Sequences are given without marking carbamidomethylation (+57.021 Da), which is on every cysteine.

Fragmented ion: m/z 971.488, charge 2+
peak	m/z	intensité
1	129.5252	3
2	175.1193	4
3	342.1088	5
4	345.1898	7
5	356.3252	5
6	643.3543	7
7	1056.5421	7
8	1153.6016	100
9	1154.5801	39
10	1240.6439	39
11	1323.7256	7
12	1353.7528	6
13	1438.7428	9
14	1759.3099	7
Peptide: GELGFDGLPGLAGDQGLP(+15.99)GR
Reliability: weak, 40%
Not ruled out: n/a
Measured neutral mass: 1940.961 Da
Ion assignments: y(1) at 175.1193, y(3) at 345.1898, y(6) at 643.3543, b(11) at 1056.5421, y(12) at 1153.6016, y(15) at 1438.7428

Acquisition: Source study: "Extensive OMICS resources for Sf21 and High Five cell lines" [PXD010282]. Organisms in this study: Spodoptera frugiperda and Trichoplusia ni. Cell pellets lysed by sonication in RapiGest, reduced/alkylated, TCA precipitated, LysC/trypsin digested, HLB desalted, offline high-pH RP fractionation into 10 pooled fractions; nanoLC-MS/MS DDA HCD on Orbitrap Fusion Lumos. Protein cleavage by trypsin. The peak lists were processed by MaxQuant, which moves fragments of known charge to their 1+ m/z.